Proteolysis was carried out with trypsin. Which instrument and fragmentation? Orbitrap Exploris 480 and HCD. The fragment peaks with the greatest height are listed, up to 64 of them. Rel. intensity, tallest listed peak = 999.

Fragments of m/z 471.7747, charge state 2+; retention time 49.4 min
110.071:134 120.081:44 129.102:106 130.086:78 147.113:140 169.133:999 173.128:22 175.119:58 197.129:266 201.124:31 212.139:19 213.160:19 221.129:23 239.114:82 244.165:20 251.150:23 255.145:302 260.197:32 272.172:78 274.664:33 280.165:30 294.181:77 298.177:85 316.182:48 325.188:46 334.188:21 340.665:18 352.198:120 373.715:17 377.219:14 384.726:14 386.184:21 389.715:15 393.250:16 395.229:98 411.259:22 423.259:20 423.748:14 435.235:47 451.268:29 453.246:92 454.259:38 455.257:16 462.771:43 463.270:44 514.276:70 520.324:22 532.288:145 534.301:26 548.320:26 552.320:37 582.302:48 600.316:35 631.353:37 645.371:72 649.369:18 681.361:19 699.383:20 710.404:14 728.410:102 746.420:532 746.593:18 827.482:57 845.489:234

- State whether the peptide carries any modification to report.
  No, nothing to report.

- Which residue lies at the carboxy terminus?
  Lysine, K.

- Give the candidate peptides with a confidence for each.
  PVTLHTFK, 0.99

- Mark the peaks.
  169.133 = a2, 746.420 = y6, 197.129 = b2, 845.489 = y7, 532.288 = y4, 147.113 = y1, 110.071 = imm H, 352.198 = int. TLH, 129.102 = y1-H2O, 728.410 = y6-H2O, 395.229 = y3, 453.246 = int. TLHT, 298.177 = b3, 239.114 = int. HT, 130.086 = y1-NH3, 294.181 = y2, 645.371 = y5, 514.276 = y4-H2O, 827.482 = y7-H2O, 316.182 = b6-H2O++, 325.188 = b6++, 120.081 = imm F, 463.270 = precursor-H2O++ iso1, 462.771 = precursor-H2O++, 631.353 = b6-H2O, 274.664 = b5++, 201.124 = int. VT, 280.165 = b3-H2O, 451.268 = int. VTLH, 548.320 = b5, 251.150 = int. LH, 173.128 = int. VT-CO, 411.259 = b4, 520.324 = a5, 386.184 = int. HTF, 334.188 = int. TLH-H2O, 649.369 = b6, 373.715 = y6++, 393.250 = b4-H2O, 389.715 = b7-H2O++, 377.219 = y3-H2O

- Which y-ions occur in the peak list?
  y1, y2, y3, y4, y5, y6 and y7.

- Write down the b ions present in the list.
  b2, b3, b4, b5 and b6.

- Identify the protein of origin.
  SAHS7 (RvY_02424-1, A0A1D1UQJ5, Ramazzottius varieornatus), residues 60 to 67.